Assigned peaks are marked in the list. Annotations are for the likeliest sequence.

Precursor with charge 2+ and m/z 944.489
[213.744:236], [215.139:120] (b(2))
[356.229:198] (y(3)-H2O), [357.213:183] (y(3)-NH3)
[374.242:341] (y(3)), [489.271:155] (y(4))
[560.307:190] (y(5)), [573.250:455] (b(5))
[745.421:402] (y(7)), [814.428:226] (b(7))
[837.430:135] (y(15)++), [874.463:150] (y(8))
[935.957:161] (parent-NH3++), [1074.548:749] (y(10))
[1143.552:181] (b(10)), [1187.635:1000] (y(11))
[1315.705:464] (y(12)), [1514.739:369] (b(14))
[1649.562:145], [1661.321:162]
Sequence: LTDNEKLEAEGKADQVK, probability 99%
Intensity explained: 91%
Cleavages seen: 9 of 16
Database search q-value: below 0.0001
Measured neutral mass: 1886.963 Da
Residues whose order the peaks leave open: L1-T2, D3-E5, E8-A9, G11-K12, Q15-K17

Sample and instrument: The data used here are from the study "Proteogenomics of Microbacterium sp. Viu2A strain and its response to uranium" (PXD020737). Taxonomy: Microbacterium sp. Conditions of this sample: strain: Viu2A. The digest was prepared with trypsin. Instrument for these spectra: Q Exactive HF.